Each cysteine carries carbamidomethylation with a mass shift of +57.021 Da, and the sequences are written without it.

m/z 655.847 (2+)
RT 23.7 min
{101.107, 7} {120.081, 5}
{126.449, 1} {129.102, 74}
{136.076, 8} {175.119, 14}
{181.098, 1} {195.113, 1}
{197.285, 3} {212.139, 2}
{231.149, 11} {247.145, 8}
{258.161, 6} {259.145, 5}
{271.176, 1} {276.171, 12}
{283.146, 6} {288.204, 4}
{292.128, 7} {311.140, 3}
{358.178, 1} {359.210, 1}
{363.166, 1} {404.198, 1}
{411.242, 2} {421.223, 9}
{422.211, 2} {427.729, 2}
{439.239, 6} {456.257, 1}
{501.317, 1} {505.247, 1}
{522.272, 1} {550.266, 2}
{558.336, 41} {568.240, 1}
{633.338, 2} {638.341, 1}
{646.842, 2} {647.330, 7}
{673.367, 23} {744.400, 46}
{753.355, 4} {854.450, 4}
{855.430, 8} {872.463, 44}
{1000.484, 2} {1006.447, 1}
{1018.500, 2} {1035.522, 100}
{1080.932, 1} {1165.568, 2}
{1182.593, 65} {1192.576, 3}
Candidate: KFYQADGNVLR - confident
Elemental formula: C59H91N17O17
Monoisotopic mass: 1309.6779 Da
Bonds covered: 9 of 10
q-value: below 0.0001
Protein's organism: Sordaria macrospora
Precursor neutral mass: 1309.679 Da
Ion assignments:
* 1035.522 = y9
* 1182.593 = y10
* 744.400 = y7
* 872.463 = y8
* 558.336 = y5
* 673.367 = y6
* 175.119 = y1
* 276.171 = b2
* 421.223 = b3-H2O
* 855.430 = y8-NH3
* 136.076 = Y immonium
* 647.330 = p-NH3 2+
* 101.107 = a1
* 292.128 = int YQ
* 439.239 = b3
* 258.161 = b2-H2O
* 283.146 = int FY-CO
* 259.145 = b2-NH3
* 120.081 = F immonium
* 753.355 = b6
* 854.450 = y8-H2O
* 288.204 = y2
* 311.140 = int FY
* 646.842 = p-H2O 2+
* 427.729 = y8-H2O 2+
* 1165.568 = y10-NH3
* 1018.500 = y9-NH3
* 411.242 = a3
* 550.266 = b4-NH3
* 422.211 = b3-NH3
* 271.176 = y2-NH3
* 363.166 = int YQA
* 501.317 = y4

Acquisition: The sample material stems from Sordaria macrospora. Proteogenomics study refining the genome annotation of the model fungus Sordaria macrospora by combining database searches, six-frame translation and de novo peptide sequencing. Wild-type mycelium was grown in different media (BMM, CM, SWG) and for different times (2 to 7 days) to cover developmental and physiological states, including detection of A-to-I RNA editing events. Experimental condition: strain: R19027 (wild type); genotype: wild type; genome: PRJNA391581; material: mycelium; time: 7 days; medium: BMM liquid medium; method: trypsin digestion, pH 8. Protease: trypsin.